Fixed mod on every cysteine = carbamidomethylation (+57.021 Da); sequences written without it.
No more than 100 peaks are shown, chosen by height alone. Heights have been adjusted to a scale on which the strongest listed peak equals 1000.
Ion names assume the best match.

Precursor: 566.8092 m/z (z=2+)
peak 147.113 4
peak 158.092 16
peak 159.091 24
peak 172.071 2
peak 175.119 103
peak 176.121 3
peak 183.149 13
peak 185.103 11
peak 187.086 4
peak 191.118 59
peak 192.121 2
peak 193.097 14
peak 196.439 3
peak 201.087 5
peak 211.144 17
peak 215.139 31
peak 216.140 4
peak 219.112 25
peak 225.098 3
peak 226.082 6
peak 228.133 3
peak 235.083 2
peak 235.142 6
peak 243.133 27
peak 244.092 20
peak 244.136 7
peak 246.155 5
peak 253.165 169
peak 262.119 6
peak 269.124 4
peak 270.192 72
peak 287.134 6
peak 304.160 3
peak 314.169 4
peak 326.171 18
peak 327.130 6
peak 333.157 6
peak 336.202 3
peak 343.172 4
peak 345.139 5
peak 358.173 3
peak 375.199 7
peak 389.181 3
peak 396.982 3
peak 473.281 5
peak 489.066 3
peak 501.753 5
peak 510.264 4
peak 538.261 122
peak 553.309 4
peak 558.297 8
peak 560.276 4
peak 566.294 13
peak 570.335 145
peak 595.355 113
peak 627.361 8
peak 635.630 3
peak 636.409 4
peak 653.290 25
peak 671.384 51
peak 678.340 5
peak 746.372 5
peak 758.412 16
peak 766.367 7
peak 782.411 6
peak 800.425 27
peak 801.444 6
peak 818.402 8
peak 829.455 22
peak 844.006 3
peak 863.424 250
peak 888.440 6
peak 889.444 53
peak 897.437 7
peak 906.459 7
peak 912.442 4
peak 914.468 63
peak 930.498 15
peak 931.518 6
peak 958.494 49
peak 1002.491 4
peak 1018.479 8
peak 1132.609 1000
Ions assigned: y1+ +R 175.12 | y2+ +E 304.16 | y3+ +A 375.20 | y4+ +Y 538.26 | y5+ +D 653.29 | y6+ +L 766.37 | y7+ +P 863.42 | y8++ +R 510.26 | b2+ +LR 270.19 | b5+ +PLD 595.36 | b6+ +Y 758.41 | b7+ +A 829.46 | b8+ +E 958.49 | y1-NH3+ 158.09 | y2-NH3+ 287.13 | y3-NH3+ 358.17 | y8-NH3+ 1002.49 | y8-NH3++ 501.75 | b2-NH3+ 253.17 | a8+ 930.50 | precursor-NH3++ 558.30 | precursor+ 1132.61 | int(PLD) 326.17 | y1+ isotope 176.12
Proposed peptide: LRPLDYAER
ID confidence: 0.99
PTMs: none
Molecular formula: C50H81N15O15
Bond coverage: 8 of 8
Source protein: Large ribosomal subunit protein uL2 (rpl-8, Q9XVF7)
Protein positions: 29-37
Organism: Caenorhabditis elegans

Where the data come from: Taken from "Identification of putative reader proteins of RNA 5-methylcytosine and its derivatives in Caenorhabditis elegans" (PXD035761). Sample: Caenorhabditis elegans. Enzyme used for proteolysis: trypsin. The experiment used Q Exactive as its mass spectrometer. The software merged each recognised isotope cluster into one peak at charge 1.